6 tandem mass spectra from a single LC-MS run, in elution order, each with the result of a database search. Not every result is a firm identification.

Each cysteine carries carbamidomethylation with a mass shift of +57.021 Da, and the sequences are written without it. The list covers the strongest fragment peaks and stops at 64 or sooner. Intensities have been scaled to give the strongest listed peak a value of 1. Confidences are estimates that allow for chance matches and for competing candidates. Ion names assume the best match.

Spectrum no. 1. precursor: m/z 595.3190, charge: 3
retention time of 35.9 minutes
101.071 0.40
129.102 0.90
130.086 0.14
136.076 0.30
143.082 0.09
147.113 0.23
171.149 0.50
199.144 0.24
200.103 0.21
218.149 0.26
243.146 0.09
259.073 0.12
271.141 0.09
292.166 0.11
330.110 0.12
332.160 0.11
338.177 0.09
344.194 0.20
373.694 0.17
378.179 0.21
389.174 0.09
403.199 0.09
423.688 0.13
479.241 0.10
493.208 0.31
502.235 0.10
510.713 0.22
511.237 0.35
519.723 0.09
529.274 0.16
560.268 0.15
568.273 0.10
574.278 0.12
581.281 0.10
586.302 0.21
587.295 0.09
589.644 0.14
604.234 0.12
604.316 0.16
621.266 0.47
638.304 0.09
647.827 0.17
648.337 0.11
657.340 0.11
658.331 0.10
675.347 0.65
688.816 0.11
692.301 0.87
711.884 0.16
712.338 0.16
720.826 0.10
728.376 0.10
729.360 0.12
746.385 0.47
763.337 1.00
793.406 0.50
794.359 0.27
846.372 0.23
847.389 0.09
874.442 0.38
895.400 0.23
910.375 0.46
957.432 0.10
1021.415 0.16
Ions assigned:
y1-H2O 129.102
y1-NH3 130.086
imm Y 136.076
y1 147.113
a2 171.149
b2 199.144
y2 218.149
b3-H2O 344.194
y15^3 529.274
precursor-NH3^3 589.644
y13^2 647.827
y15^2 793.406
y8 794.359
y9 895.400
Top candidate: VVYKGTKLTGSESSEAK 90%
Mods: none | Theoretical neutral mass: 1782.9363 Da | Explained intensity: 29% | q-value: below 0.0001 | Precursor neutral mass: 1782.935 Da | Residues whose order the peaks leave open: Y3-K4, G5-L8, G10-E15
Probable second peptide in the scan: KNTPYAAQM(ox)AAQDCAK, charge 3, m/z 595.27; its peaks: b2 243.146, y3 378.179, y4 493.208, y5 621.266, b6 675.347, y6 692.301, b7 746.385, y7 763.337, b8 874.442, y8 910.375

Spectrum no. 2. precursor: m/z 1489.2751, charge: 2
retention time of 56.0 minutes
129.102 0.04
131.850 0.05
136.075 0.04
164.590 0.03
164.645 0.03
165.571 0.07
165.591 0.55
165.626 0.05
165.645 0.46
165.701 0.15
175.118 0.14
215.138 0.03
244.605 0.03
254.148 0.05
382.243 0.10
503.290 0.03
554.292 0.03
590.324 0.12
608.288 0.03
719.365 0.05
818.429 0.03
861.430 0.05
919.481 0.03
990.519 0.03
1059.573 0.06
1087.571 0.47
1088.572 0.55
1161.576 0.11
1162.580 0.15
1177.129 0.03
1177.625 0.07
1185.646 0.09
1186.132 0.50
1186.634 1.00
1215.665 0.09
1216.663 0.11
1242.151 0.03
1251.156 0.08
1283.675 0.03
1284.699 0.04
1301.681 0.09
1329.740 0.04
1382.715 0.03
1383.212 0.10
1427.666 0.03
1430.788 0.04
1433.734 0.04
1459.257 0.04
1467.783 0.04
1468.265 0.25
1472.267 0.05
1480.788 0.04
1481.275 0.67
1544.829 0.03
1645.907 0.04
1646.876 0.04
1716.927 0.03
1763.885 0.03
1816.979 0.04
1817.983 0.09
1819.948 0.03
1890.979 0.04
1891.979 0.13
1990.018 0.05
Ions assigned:
imm Y 136.075
y1 175.118
b2 215.138
y5 503.290
y6 590.324
b5 608.288
y7 719.365
y8 818.429
b8 861.430
y9 919.481
y10 990.519
y11 1087.571
y11 iso1 1088.572
b11 1161.576
b11 iso1 1162.580
y24-NH3^2 1177.129
y24-NH3^2 iso1 1177.625
y12 1215.665
y12 iso1 1216.663
y18 1816.979
b18 1890.979
Top candidate: ITYTEPGVKGDTATNTLKPATVESGATVR 90%
Mods: none | Theoretical neutral mass: 2976.5404 Da | Explained intensity: 29% | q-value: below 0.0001 | Protein match: Elongation factor P (efp, A0A139KUF7) | Precursor neutral mass: 2976.536 Da | Residues whose order the peaks leave open: I1-T2, Y3-E5, P6-V8, K9-D11, T12-L17, G25-V28

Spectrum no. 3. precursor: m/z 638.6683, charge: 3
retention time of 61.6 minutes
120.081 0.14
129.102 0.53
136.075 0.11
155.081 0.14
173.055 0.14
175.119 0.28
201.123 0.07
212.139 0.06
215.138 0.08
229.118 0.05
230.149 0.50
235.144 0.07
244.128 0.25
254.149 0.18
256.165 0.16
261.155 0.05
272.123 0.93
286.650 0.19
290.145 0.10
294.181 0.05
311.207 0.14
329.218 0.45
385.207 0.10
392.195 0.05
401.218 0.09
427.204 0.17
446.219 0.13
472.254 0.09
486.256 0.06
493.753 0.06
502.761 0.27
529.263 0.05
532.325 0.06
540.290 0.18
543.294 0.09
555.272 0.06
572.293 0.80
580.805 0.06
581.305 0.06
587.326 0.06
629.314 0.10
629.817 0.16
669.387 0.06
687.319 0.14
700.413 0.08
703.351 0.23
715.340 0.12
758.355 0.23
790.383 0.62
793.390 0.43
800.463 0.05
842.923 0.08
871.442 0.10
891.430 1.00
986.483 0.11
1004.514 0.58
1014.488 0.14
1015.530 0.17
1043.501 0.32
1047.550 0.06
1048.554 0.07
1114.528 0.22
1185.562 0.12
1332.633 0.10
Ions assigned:
imm F 120.081
imm Y 136.075
y1 175.119
b2-H2O 212.139
b2 230.149
int. VPG 254.149
y4^2 286.650
b3-H2O 311.207
b3 329.218
int. PGVF 401.218
int. PGVFA 472.254
y15^3 529.263
int. PGVFAA 543.294
y4-NH3 555.272
y4 572.293
y5 687.319
y6 758.355
y15^2 793.390
b8 800.463
y16^2 842.923
y7 871.442
y10 1114.528
y11 1185.562
y12 1332.633
Top candidate: TKVPGVFAAGDIADPHYR 99%
Mods: none | Theoretical neutral mass: 1912.9795 Da | Explained intensity: 38% | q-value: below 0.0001 | Precursor neutral mass: 1912.983 Da | Residues whose order the peaks leave open: T1-K2, P4-V6, A9-D11, P15-Y17
Probable second peptide in the scan: DGVLTSYLHDR, charge 2, m/z 638.32; its peaks: b2 173.055, b3 272.123, y2 290.145, b4 385.207, y3 427.204, b5 486.256, y4 540.290, y5 703.351, y6 790.383, y7 891.430, y8 1004.514

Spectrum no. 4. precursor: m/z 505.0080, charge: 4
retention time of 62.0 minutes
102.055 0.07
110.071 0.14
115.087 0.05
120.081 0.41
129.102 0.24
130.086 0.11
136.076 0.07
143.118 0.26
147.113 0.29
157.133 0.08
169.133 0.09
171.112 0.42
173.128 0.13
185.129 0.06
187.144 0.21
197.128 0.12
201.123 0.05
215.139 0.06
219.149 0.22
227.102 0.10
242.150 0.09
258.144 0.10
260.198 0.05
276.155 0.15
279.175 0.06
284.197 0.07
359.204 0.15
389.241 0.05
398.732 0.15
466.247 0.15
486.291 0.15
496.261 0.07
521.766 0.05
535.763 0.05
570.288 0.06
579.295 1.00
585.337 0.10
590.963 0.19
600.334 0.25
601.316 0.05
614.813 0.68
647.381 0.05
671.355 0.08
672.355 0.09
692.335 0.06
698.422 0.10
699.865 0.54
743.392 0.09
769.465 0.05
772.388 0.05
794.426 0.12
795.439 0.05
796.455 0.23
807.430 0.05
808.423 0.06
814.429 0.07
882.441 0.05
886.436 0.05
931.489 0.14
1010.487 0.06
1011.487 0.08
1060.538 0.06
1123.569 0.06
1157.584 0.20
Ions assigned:
imm E 102.055
imm H 110.071
imm F 120.081
a2 219.149
int. VGT 258.144
y3 359.204
y4 496.261
y9^2 535.763
y16^3 590.963
b12-H2O^2 614.813
Top candidate: FVGTGEKLDAIDQFHPSR 60%; or anything else 40%
Precursor neutral mass: 2016.003 Da
Probable second peptide in the scan: TVREVLAAADPELK, charge 3, m/z 504.62; its peaks: y1 147.113, b2 201.123, y2 260.198, y3 389.241, y4 486.291, b5 585.337, y5 601.316, y6 672.355, b6 698.422, y7 743.392, y8 814.429

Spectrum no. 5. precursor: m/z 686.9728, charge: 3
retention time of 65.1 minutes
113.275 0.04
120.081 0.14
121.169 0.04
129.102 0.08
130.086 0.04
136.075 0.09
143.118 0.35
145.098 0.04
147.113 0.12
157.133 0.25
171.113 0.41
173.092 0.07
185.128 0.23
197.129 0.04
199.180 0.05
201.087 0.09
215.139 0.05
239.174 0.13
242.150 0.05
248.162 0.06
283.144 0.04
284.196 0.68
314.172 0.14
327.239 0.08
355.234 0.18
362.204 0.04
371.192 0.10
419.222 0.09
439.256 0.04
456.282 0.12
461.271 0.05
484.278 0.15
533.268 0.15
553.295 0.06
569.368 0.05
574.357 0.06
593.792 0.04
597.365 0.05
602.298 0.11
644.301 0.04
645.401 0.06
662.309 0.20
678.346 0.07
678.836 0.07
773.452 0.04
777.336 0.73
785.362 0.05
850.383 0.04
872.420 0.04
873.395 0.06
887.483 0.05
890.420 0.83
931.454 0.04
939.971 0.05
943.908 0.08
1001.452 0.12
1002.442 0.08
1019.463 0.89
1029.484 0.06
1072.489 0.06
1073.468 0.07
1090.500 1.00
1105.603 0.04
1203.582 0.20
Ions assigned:
imm F 120.081
y1-H2O 129.102
y1-NH3 130.086
a2 145.098
y1 147.113
b2 173.092
y12^2 785.362
y15^2 943.908
Top candidate: ATGMEFQEDRLEDDFQK 60%; or anything else 40%
Precursor neutral mass: 2057.897 Da
Probable second peptide in the scan: GLLAELDENGNTK, charge 2, m/z 687.35; its peaks: b2 171.113, y2 248.162, b3 284.196, b4 355.234, y3 362.204, y4 419.222, b5 484.278, y5 533.268, y6 662.309, y7 777.336, y8 890.420, y9 1019.463, y10 1090.500, y11 1203.582

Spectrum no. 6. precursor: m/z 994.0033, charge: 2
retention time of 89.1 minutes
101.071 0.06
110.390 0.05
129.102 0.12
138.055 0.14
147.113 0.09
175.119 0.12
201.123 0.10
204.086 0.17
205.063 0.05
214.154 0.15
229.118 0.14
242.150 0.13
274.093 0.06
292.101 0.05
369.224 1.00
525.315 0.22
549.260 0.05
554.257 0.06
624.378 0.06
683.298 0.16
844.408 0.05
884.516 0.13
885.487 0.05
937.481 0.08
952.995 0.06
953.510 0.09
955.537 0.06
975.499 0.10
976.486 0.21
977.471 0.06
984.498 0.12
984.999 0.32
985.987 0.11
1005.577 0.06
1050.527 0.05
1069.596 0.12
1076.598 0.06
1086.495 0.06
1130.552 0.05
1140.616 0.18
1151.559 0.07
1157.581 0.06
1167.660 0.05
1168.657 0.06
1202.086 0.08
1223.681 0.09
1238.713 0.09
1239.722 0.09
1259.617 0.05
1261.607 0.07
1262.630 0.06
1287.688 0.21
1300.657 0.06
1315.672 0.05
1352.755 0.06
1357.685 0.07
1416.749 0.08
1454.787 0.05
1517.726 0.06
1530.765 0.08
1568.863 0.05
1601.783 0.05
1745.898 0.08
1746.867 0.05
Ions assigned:
a1 101.071
y1 175.119
a2 214.154
b2 242.150
y3 369.224
y5 525.315
b5-NH3 554.257
y6 624.378
b6-NH3 683.298
y8 884.516
y9 955.537
precursor-H2O^2 984.999
y10 1069.596
b10-NH3 1086.495
y11 1140.616
y12-CH4SO 1223.681
y12 1287.688
y13 1416.749
y14 1530.765
b15-NH3 1601.783
Top candidate: QITNNEFANAM(ox)LVGVPPR 99%
Mods: oxidation on M11 | Theoretical neutral mass: 1985.9993 Da | Explained intensity: 50% | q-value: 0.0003 | Precursor neutral mass: 1985.992 Da | Residues whose order the peaks leave open: Q1-I2, T3-N4, M11-L12, G14-V15

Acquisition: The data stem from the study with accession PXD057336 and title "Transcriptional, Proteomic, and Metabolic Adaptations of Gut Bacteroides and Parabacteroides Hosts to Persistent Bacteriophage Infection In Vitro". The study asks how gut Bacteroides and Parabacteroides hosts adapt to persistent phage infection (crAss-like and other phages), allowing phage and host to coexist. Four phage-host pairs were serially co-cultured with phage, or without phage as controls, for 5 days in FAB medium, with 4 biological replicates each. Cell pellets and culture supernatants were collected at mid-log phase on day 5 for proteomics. Pellets and lyophilized supernatants were lysed in SDS/TEAB, reduced with DTT, alkylated with IAA and trypsin-digested on S-Trap columns. 1D nanoLC-MS/MS ran on a 75 cm C18 column with a 140 min gradient on an Orbitrap Exploris 480, top-15 DDA. For digestion, trypsin was used. Fragmentation was carried out by HCD, with Orbitrap Exploris 480 as the instrument.